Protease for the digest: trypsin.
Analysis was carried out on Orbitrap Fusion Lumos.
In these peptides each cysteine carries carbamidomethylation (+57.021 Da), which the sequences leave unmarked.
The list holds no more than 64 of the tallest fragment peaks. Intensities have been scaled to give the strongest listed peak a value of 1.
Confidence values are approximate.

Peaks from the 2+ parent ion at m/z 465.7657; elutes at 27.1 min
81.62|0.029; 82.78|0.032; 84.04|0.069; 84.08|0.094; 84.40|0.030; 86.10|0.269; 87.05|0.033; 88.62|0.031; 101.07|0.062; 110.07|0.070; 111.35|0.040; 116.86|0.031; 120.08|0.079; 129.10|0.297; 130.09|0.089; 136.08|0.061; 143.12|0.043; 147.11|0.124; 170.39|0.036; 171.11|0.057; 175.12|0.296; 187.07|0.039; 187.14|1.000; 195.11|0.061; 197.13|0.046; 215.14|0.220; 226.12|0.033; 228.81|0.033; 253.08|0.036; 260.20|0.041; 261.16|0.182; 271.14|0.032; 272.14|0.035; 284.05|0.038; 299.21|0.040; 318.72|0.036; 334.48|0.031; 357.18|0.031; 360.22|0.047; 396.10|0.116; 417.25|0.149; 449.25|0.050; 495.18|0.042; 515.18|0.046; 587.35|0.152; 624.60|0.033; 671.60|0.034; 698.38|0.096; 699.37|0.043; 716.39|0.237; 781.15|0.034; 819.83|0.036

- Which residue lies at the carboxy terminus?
  K, that is, lysine.

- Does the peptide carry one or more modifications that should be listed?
  No, none to report.

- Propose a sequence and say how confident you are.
  TLEGIGVNK
Confidence: 99%
Other candidates: none

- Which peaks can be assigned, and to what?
  147.11 -> y1 | 261.16 -> y2 | 360.22 -> y3 | 417.25 -> y4 | 587.35 -> y6 | 716.39 -> y7 | 215.14 -> b2 | 129.10 -> y1-18 | 130.09 -> y1-17 | 698.38 -> y7-18 | 699.37 -> y7-17 | 197.13 -> b2-18 | 187.14 -> a2 | 143.12 -> int(GI-28) | 171.11 -> int(GI) | 187.07 -> int(EG) | 271.14 -> int(GVN) | 357.18 -> int(EGIG) | 84.04 -> immonium E-18 | 84.08 -> immonium K-17 | 86.10 -> immonium L/I | 87.05 -> immonium N

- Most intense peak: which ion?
  Identity of m/z 187.14: a2 - the first 2 residues (TL), charge 1+, minus CO.

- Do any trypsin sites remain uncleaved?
  No site was missed.

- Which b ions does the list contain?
  b2.

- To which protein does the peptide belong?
  Protein GrpE (grpE, A0A2D3NEK7), residues 138 to 146.